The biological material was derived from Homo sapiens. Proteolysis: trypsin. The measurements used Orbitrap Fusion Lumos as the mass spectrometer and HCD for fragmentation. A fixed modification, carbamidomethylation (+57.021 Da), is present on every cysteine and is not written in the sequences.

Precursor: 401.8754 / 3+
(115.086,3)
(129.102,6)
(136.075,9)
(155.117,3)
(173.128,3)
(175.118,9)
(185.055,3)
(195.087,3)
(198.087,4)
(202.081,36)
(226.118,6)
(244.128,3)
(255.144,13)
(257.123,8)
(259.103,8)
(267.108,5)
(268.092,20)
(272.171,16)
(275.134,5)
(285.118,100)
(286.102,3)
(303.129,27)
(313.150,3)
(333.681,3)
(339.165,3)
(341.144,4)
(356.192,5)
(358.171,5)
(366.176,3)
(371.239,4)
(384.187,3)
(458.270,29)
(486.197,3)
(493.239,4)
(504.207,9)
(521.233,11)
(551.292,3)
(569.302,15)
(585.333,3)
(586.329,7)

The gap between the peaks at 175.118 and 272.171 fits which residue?
Spacing 97.053 -> proline (P), residue mass 97.053.

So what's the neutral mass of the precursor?
In daltons, 1202.604, from (m/z − 1.00728) × 3.

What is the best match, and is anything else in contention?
{"KDNYPQSVPR": "99%"}

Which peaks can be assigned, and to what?
175.118: y(1) +R
272.171: y(2) +P
371.239: y(3) +V
458.270: y(4) +S
586.329: y(5) +Q
244.128: b(2) +KD
358.171: b(3) +N
521.233: b(4) +Y
255.144: y(2)-17
569.302: y(5)-17
333.681: y(6)-17^2+
226.118: b(2)-18
341.144: b(3)-17
504.207: b(4)-17
493.239: a(4)
313.150: int PQS
136.075: Y immonium

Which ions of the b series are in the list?
b2, b3 and b4.